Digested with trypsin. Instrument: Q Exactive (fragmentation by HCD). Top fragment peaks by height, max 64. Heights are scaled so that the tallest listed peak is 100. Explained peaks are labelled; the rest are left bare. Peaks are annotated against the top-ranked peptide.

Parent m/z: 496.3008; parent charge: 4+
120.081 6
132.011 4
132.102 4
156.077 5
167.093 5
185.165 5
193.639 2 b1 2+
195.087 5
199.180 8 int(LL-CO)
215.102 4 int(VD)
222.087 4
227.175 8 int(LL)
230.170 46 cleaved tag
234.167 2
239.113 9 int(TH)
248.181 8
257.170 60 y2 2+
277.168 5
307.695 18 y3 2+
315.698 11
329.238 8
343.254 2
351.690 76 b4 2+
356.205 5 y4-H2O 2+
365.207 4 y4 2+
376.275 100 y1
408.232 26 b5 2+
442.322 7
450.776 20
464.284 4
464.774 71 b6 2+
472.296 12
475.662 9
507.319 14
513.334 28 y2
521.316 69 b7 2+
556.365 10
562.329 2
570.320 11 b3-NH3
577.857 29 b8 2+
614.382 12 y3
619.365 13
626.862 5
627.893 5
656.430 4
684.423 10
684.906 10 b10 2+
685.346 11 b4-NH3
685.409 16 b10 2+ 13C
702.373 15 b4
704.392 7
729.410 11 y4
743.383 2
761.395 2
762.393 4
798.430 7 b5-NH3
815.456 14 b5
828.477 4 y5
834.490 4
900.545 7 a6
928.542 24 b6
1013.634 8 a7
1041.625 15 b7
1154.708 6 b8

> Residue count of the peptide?
It contains 13 residues.

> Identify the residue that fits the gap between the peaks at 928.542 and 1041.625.
gap=113.083; residue=leucine or isoleucine (L/I); residue mass=113.084

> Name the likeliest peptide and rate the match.
(tmt)-RNSDLLLLVDTHK(tmt), almost certain, 99%

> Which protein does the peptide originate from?
Protein GOLM2 (GOLM2, Q6P4E1), residues 66 to 78.

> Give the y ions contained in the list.
y1, y2, y3, y4 and y5.

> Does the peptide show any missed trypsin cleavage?
The number of missed sites is 1: after R1.